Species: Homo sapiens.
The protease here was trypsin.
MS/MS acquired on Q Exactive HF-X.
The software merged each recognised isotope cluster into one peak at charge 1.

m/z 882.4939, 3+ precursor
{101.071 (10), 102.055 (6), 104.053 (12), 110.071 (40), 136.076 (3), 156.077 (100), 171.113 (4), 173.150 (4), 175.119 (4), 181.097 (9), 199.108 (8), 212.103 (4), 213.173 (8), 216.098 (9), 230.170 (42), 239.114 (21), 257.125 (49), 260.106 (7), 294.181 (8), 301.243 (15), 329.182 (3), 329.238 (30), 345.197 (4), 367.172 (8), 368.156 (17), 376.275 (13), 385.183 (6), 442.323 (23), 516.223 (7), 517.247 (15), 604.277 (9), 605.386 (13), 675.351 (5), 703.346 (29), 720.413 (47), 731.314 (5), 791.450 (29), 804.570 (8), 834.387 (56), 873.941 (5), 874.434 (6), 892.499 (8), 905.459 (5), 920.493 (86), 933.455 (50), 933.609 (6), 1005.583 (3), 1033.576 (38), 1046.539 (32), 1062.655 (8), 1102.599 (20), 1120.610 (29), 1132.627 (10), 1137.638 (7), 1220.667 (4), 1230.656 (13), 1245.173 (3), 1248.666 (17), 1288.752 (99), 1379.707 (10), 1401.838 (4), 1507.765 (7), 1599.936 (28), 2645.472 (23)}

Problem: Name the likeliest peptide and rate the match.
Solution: [TMT6plex]-DGDSVMVLPTIPEEEAK[TMT6plex]K[TMT6plex]
Reliability: confident, 99%

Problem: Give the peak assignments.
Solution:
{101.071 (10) unknown, 102.055 (6) imm(E), 104.053 (12) imm(M), 110.071 (40) unknown, 136.076 (3) unknown, 156.077 (100) unknown, 171.113 (4) unknown, 173.150 (4) unknown, 175.119 (4) unknown, 181.097 (9) unknown, 199.108 (8) unknown, 212.103 (4) unknown, 213.173 (8) unknown, 216.098 (9) unknown, 230.170 (42) tag ion, 239.114 (21) unknown, 257.125 (49) unknown, 260.106 (7) unknown, 294.181 (8) unknown, 301.243 (15) unknown, 329.182 (3) unknown, 329.238 (30) unknown, 345.197 (4) b1, 367.172 (8) unknown, 368.156 (17) unknown, 376.275 (13) y1, 385.183 (6) unknown, 442.323 (23) unknown, 516.223 (7) unknown, 517.247 (15) b3, 604.277 (9) b4, 605.386 (13) unknown, 675.351 (5) a5, 703.346 (29) b5, 720.413 (47) unknown, 731.314 (5) unknown, 791.450 (29) unknown, 804.570 (8) y3, 834.387 (56) b6, 873.941 (5) unknown, 874.434 (6) unknown, 892.499 (8) unknown, 905.459 (5) a7, 920.493 (86) unknown, 933.455 (50) b7, 933.609 (6) y4, 1005.583 (3) unknown, 1033.576 (38) unknown, 1046.539 (32) b8, 1062.655 (8) y5, 1102.599 (20) unknown, 1120.610 (29) unknown, 1132.627 (10) unknown, 1137.638 (7) unknown, 1220.667 (4) unknown, 1230.656 (13) unknown, 1245.173 (3) unknown, 1248.666 (17) unknown, 1288.752 (99) y7, 1379.707 (10) unknown, 1401.838 (4) y8, 1507.765 (7) unknown, 1599.936 (28) y10, 2645.472 (23) p}

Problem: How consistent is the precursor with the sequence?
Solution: We calculate m/z 882.4940, so the error is -0.1 ppm.

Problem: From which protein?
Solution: Peroxiredoxin-6 (PRDX6, P30041), residues 183 to 200.